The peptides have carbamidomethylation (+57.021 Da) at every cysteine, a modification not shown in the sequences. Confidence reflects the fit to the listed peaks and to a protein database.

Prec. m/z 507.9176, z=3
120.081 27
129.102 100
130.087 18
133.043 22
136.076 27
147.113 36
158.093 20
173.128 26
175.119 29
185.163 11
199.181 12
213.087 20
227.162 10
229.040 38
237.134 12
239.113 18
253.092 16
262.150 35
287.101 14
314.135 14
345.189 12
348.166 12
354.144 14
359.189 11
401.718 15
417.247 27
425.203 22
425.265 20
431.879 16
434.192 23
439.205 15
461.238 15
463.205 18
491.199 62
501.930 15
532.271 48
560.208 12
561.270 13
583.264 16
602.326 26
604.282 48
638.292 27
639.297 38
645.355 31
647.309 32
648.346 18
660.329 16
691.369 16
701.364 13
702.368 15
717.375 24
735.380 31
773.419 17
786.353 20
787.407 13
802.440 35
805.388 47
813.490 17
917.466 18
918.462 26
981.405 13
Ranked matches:
  THDHLLCLDGGGVK 90%
Modifications: only the fixed ones | Share of listed intensity explained: 40% | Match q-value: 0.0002 | Source protein: 85/88 kDa calcium-independent phospholipase A2 (PLA2G6, O60733) | Location: 476-489 | Observed mass: 1520.731 Da
Peak identities:
129.102 y1-H2O
130.087 y1-NH3
133.043 immonium C(cam)
147.113 y1
239.113 b2
354.144 b3
359.189 b6++
417.247 y5
439.205 b7++
463.205 a4
491.199 b4
532.271 y6
604.282 b5
645.355 y7
717.375 b6
805.388 y8
918.462 y9

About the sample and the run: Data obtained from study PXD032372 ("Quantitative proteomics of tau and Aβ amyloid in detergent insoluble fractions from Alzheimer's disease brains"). Source organism: Homo sapiens. Experimental condition: material: frontal cortex; clinical group: Alzheimer's disease. The sample was digested using trypsin. The peptide ions were fragmented by HCD; the mass spectrometer was Orbitrap Eclipse.